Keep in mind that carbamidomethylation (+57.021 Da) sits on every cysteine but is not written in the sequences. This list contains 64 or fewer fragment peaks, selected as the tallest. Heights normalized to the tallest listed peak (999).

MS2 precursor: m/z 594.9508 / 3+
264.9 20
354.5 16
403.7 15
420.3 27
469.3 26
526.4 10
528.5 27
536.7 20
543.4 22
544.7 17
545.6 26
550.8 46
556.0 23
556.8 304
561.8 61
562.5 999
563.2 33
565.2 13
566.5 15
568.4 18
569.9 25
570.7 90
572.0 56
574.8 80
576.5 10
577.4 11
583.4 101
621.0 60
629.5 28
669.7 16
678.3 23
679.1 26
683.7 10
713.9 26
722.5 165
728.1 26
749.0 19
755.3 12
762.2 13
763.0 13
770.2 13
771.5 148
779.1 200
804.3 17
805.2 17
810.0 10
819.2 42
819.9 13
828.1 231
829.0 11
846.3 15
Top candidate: KLSVDSSENQS[Phospho]PQKR (confident)
Chemical formula: C69H120N23O30P; Calculated mass: 1781.8309 Da; Stretches of unproven order: V4-D5, S6-E8, N9-S11, P12-R15
Assigned peaks:
264.9 20 y_4^2
354.5 16 unassigned
403.7 15 unassigned
420.3 27 y_7-H3PO4^2
469.3 26 y_7^2
526.4 10 unassigned
528.5 27 unassigned
536.7 20 unassigned
543.4 22 b_5
544.7 17 unassigned
545.6 26 unassigned
550.8 46 unassigned
556.0 23 unassigned
556.8 304 unassigned
561.8 61 unassigned
562.5 999 parent-H3PO4^3
563.2 33 unassigned
565.2 13 unassigned
566.5 15 unassigned
568.4 18 unassigned
569.9 25 unassigned
570.7 90 unassigned
572.0 56 y_10-H3PO4^2
574.8 80 unassigned
576.5 10 unassigned
577.4 11 unassigned
583.4 101 unassigned
621.0 60 y_10^2
629.5 28 y_11-H3PO4^2
669.7 16 unassigned
678.3 23 unassigned
679.1 26 y_12-H3PO4^2
683.7 10 unassigned
713.9 26 unassigned
722.5 165 y_13-H3PO4^2
728.1 26 y_12^2
749.0 19 unassigned
755.3 12 unassigned
762.2 13 unassigned
763.0 13 unassigned
770.2 13 unassigned
771.5 148 y_13^2
779.1 200 y_14-H3PO4^2
804.3 17 unassigned
805.2 17 unassigned
810.0 10 unassigned
819.2 42 unassigned
819.9 13 unassigned
828.1 231 y_14^2
829.0 11 unassigned
846.3 15 unassigned

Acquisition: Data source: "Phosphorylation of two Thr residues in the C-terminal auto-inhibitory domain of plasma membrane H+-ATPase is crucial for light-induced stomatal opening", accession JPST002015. The sample analysed here came from Arabidopsis thaliana. Recorded for this sample: material: guard cell protoplasts; extract: phosphopeptides (HAMMOC enrichment). Digestion protease: trypsin. The instrument in this experiment was LTQ Orbitrap. Fragments were measured at unit resolution, so match them within 0.5 m/z.